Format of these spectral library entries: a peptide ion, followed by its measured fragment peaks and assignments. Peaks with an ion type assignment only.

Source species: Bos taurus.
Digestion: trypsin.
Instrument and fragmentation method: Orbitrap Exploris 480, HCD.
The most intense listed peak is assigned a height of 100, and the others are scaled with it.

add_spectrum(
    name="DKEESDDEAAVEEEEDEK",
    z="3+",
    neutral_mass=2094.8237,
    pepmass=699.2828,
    peaks={129.10: (42, "y1-H2O"), 130.09: (10, "y1-NH3"), 143.12: (18, "int(AV-CO)"), 147.11: (18, "y1"), 171.11: (11, "int(AV)"), 201.12: (12, "int(VE-CO)"), 229.12: (13, "int(VE)"), 241.08: (16, "int(EE-H2O)"), 244.13: (17, "b2"), 245.08: (17, "int(DE)"), 258.14: (23, "y2-H2O"), 259.09: (12, "int(EE)"), 276.15: (24, "y2"), 346.12: (10, "int(EES)"), 391.18: (19, "y3"), 474.67: (11, "b8^2"), 502.22: (16, "b4"), 520.22: (17, "y4"), 649.27: (24, "y5"), 704.27: (11, "b6"), 760.30: (14, "y6-H2O"), 778.31: (79, "y6"), 819.30: (22, "b7"), 889.34: (27, "y7-H2O"), 907.35: (100, "y7"), 948.34: (46, "b8"), 1001.37: (11, "b9-H2O"), 1006.42: (44, "y8"), 1019.38: (36, "b9"), 1072.40: (11, "b10-H2O"), 1077.46: (14, "y9"), 1090.42: (41, "b10")}
)
Reliability: very high, 99%

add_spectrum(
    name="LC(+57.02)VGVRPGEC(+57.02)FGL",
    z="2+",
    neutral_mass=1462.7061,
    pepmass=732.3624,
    peaks={120.08: (79, "immonium F"), 132.10: (11, "y1"), 133.04: (13, "immonium C(cam)"), 189.12: (17, "y2"), 246.13: (24, "a2"), 274.12: (77, "b2"), 685.38: (31, "b6"), 779.34: (23, "y7"), 935.44: (24, "y8"), 968.50: (21, "b9"), 1034.51: (13, "y9"), 1091.53: (89, "y10"), 1100.54: (10, "a10"), 1128.53: (27, "b10"), 1190.60: (100, "y11"), 1350.63: (15, "y12")}
)
Reliability: very high, 99%